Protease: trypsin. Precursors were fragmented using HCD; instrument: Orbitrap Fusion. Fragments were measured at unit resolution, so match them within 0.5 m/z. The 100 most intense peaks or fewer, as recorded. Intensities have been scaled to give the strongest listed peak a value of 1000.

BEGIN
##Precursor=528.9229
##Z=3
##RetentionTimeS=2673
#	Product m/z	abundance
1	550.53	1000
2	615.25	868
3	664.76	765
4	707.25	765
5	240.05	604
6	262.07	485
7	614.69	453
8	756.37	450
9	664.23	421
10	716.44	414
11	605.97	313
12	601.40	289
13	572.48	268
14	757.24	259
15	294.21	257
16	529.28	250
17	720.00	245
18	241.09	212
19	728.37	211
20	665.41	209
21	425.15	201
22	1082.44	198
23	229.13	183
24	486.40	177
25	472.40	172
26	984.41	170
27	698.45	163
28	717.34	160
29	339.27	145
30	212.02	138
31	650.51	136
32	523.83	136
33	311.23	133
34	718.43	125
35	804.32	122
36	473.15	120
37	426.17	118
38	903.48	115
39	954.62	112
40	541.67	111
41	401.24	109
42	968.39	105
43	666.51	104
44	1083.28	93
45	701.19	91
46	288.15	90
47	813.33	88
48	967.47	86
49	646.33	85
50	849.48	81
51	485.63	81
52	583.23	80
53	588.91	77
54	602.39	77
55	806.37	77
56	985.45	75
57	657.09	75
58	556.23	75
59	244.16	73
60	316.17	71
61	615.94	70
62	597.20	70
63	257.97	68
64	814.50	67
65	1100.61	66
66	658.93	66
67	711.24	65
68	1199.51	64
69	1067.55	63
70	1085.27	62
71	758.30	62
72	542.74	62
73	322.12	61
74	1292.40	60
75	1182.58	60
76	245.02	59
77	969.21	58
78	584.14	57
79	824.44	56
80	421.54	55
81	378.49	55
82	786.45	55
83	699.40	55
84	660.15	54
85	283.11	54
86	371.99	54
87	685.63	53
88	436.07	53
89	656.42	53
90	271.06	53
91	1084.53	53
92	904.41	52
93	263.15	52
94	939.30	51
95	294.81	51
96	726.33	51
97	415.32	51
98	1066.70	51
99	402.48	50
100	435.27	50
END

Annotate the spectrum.
262.07 y2, 425.15 y3, 701.19 y5, 485.63 y7^2, 550.53 y8^2, 614.69 y9^2, 664.76 y10^2, 728.37 y11^2, 257.97 b2, 720.00 b11^2, 244.16 y2-H2O, 605.97 y9-H2O^2, 240.05 b2-H2O, 339.27 b3-H2O, 597.20 b5-H2O

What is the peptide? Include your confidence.
1) EQVEERLEFYDK [confident]

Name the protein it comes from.
Nucleolar protein 56 (AT9943_LOCUS4049, A0A7G2E185), residues 1490 to 1501 (other genes whose proteins hold it: 1).

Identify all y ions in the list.
y2, y3, y5, y7, y8, y9, y10 and y11.

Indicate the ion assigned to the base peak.
The peak at m/z 550.53 is the ion y8^2, which here means the last 8 residues (ERLEFYDK), charge 2+.

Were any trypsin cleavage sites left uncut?
1 missed, following R6.